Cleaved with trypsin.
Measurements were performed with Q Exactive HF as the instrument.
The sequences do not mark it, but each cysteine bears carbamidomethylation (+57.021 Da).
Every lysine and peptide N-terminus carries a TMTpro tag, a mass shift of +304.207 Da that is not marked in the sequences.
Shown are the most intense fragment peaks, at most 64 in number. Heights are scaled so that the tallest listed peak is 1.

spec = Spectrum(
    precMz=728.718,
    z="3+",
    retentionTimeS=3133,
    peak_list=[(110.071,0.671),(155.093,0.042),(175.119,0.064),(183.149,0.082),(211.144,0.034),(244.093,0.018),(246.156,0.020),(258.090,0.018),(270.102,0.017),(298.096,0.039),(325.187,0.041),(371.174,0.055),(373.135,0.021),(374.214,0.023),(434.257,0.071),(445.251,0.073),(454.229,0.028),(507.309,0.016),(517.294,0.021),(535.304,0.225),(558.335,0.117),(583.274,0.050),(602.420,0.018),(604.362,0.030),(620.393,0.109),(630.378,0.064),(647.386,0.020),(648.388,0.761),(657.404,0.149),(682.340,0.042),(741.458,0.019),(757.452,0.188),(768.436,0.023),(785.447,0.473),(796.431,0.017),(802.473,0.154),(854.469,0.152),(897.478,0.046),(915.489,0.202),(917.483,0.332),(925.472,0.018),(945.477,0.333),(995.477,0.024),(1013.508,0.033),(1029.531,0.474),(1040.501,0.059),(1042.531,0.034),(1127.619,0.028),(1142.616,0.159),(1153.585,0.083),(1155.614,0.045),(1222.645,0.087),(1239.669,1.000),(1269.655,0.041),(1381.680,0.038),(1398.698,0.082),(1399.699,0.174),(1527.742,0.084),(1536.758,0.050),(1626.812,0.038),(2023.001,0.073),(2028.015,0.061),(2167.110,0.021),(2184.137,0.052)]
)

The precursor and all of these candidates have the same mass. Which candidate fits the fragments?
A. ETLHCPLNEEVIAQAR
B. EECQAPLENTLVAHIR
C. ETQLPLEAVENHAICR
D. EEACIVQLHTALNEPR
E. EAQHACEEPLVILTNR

ETLHCPLNEEVIAQAR, candidate A. The counts of b and y ions that match are 23 for A, 2 for B, 3 for C, 2 for D and 2 for E.

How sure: near certain, 99%
Fragment annotation:
175.119,y(1)
246.156,y(2)
374.214,y(3)
445.251,y(4)
558.335,y(5)
657.404,y(6)
915.489,y(8)
1029.531,y(9)
1142.616,y(10)
1239.669,y(11)
1399.699,y(12)
1536.758,y(13)
434.257,b(1)
535.304,b(2)
648.388,b(3)
785.447,b(4)
945.477,b(5)
1042.531,b(6)
1155.614,b(7)
1269.655,b(8)
1398.698,b(9)
1527.742,b(10)
1626.812,b(11)
768.436,y(7)-H2O
897.478,y(8)-H2O
1222.645,y(11)-NH3
517.294,b(2)-H2O
630.378,b(3)-H2O
1381.680,b(9)-NH3
507.309,a(2)
620.393,a(3)
757.452,a(4)
917.483,a(5)
1127.619,a(7)
2184.137,precursor
183.149,int(PL-CO)
211.144,int(PL)
244.093,int(NE)
258.090,int(CP)
270.102,int(HC-CO)
298.096,int(HC)
325.187,int(PLN)
371.174,int(CPL)
373.135,int(NEE)
454.229,int(PLNE)
583.274,int(PLNEE)
682.340,int(PLNEEV)
110.071,imm H